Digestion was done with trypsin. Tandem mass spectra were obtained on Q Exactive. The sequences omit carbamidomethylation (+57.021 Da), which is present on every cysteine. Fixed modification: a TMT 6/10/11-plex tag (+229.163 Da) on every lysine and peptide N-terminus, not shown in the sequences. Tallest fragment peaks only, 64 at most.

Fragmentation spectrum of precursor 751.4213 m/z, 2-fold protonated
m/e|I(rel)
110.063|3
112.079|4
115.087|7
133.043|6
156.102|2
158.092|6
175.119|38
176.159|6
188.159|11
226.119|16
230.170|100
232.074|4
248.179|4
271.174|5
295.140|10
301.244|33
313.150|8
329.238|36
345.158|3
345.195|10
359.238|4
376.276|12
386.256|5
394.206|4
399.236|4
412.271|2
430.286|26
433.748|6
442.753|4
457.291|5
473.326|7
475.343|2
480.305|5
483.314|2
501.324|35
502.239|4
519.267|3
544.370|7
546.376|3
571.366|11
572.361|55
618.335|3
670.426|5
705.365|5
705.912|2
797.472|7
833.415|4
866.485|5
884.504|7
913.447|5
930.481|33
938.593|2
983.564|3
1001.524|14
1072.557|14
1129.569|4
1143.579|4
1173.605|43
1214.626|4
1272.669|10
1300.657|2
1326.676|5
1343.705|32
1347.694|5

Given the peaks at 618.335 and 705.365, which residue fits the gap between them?
The difference is 87.030, which corresponds to serine (S), residue mass 87.032.

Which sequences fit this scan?
VTAAPQSVCALR, 99%

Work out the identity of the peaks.
133.043 [immonium C(cam)]; 158.092 [y1-NH3]; 175.119 [y1]; 226.119 [int PQ]; 230.170 [whole tag]; 232.074 [int CA]; 271.174 [y2-NH3]; 295.140 [int PQS-H2O]; 301.244 [a1]; 313.150 [int PQS]; 329.238 [b1]; 345.158 [int CAL]; 359.238 [y3]; 412.271 [b2-H2O]; 430.286 [b2]; 473.326 [a3]; 483.314 [b3-H2O]; 501.324 [b3]; 502.239 [y4-NH3]; 519.267 [y4]; 572.361 [b4]; 618.335 [y5]; 705.365 [y6]; 797.472 [b6]; 866.485 [b7-H2O]; 884.504 [b7]; 913.447 [y8-NH3]; 930.481 [y8]; 983.564 [b8]; 1001.524 [y9]; 1072.557 [y10]; 1173.605 [y11]; 1214.626 [b10]

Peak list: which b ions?
b1, b2, b3, b4, b6, b7, b8 and b10.